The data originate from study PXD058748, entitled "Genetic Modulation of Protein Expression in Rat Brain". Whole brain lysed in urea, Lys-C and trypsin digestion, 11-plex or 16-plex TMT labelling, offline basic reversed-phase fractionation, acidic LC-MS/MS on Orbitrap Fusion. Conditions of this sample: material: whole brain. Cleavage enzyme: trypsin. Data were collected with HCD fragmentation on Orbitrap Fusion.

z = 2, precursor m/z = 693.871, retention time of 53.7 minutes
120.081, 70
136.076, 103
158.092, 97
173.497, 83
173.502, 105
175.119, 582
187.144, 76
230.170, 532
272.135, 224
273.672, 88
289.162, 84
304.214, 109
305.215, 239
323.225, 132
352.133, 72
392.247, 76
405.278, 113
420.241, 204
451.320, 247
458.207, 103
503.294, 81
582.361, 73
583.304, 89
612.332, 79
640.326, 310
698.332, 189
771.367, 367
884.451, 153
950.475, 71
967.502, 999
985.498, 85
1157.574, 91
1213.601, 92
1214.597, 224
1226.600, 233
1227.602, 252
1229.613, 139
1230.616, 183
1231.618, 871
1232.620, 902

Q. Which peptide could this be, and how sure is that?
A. [+304.2071]-DGYMLTLNR [very high]

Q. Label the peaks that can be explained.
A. 175.119 [y1]; 289.162 [y2]; 503.294 [y4]; 967.502 [y8]; 420.241 [b1]; 640.326 [b3]; 771.367 [b4]; 884.451 [b5]; 985.498 [b6]; 158.092 [y1-NH3]; 272.135 [y2-NH3]; 950.475 [y8-NH3]; 392.247 [a1]; 612.332 [a3]; 352.133 [internal-GYM]; 136.076 [immonium Y]; 305.215 [whole tag]

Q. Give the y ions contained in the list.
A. y1, y2, y4 and y8.

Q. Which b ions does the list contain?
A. b1, b3, b4, b5 and b6.

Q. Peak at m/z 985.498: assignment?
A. m/z 985.498: b6, the first 6 residues (DGYMLT), charge 1+.